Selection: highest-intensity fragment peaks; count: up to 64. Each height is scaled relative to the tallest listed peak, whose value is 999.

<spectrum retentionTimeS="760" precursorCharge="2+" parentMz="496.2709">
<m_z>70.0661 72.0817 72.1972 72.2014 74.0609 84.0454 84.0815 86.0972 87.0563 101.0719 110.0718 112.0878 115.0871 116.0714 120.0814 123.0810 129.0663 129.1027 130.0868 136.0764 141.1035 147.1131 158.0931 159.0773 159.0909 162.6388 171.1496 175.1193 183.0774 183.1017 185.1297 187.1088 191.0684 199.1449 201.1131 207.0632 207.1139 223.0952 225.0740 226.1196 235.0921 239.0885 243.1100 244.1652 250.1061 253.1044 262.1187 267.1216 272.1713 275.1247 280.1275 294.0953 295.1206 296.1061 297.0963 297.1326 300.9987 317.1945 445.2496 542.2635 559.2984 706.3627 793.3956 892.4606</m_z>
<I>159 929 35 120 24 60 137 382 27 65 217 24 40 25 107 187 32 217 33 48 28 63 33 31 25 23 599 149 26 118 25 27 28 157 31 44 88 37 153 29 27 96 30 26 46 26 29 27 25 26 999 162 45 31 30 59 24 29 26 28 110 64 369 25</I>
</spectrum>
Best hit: VVSFNQAAR (prob. 0.99)
Modified residues: none
Molecular formula: C43H70N14O13
Error: +2.6 ppm
Cleavages seen: 7 of 8
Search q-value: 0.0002
Source protein: TPM domain-containing protein (NITMOv2_3680, A0A0K2GHH3)
Taxon: Nitrospira moscoviensis
Observed mass: 990.527 Da
Ion assignments: y1 175.1193, y3 317.1945, y4 445.2496, y5 559.2984, y6 706.3627, y7 793.3956, y8 892.4606, b2 199.1449, y1-17 158.0931, y5-17 542.2635, a2 171.1496, Imm-V 72.0817, Imm-Q-17 84.0454, Imm-N 87.0563, Imm-Q 101.0719, Imm-R-17 112.0878, Imm-F 120.0814

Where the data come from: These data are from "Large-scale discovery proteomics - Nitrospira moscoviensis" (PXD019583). The sample was obtained from Nitrospira moscoviensis. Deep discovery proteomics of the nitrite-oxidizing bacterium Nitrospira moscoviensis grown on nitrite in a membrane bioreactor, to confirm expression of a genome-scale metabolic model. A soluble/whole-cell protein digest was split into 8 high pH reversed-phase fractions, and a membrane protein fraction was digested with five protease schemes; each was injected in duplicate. Sample conditions: strain: M-1; genome: NZ_CP011801.1; material: cells; medium: NOB mineral salts medium with nitrite; setting: membrane bioreactor, steady state; extract: membrane protein fraction (DDM solubilised). The sample was digested using trypsin. Spectra from Q Exactive.